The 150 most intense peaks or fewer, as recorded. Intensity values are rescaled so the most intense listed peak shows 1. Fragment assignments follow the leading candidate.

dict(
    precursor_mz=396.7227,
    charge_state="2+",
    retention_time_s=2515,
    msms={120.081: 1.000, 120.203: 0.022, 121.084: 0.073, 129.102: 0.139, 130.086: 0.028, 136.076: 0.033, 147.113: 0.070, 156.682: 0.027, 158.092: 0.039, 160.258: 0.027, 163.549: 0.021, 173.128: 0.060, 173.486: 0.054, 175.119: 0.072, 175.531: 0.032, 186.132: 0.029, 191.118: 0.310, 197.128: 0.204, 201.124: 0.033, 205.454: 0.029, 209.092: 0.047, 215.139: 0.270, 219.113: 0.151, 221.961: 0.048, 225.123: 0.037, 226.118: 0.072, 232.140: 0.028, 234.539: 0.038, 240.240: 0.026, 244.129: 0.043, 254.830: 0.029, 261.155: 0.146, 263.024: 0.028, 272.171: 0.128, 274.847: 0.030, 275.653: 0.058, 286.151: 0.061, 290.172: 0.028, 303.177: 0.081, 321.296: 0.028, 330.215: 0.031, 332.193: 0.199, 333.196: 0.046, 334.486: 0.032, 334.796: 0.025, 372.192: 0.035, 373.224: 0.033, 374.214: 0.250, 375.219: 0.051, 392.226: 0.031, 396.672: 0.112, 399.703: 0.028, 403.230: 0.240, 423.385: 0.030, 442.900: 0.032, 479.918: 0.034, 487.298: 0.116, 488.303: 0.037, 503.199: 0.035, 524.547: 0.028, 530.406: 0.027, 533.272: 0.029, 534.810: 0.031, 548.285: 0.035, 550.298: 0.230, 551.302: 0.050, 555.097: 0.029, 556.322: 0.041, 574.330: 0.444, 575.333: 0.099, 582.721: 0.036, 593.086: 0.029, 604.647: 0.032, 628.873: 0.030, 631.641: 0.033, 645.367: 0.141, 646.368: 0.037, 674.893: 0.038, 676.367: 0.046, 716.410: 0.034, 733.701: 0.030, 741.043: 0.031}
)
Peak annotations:
175.119	y1
232.140	y2
303.177	y3
374.214	y4
487.298	y5
574.330	y6
645.367	y7
219.113	b2
158.092	y1-NH3
286.151	y3-NH3
556.322	y6-H2O
191.118	a2
173.128	int(SL-CO)
201.124	int(SL)
120.081	immonium F
121.084	immonium F isotope
375.219	y4 isotope
488.303	y5 isotope
575.333	y6 isotope
646.368	y7 isotope
Leading candidate: FASLAAGR
Reliability: almost certain
Lower-ranked matches: -
Elemental formula: C35H57N11O10
Mass error: +2.3 ppm
Backbone bonds with an ion: 7 of 7
Order not shown by the fragments: none

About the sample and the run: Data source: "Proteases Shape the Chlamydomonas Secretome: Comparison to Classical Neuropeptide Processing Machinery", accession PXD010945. The sample analysed here came from Chlamydomonas reinhardtii. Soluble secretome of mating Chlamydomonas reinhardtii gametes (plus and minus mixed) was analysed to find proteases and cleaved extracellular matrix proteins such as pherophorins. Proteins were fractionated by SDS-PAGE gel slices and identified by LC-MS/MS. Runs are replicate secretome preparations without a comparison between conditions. Soluble mating secretome separated by SDS-PAGE, gel slices in-gel digested with trypsin; nanoUPLC C18 reversed-phase, 3-35% acetonitrile gradient, Orbitrap Fusion DDA; Mascot search. Experimental condition: material: soluble secretome of mating gametes; extract: SDS-PAGE gel slice, tryptic digest. Proteins were proteolysed with trypsin. The spectra were recorded on Orbitrap Fusion.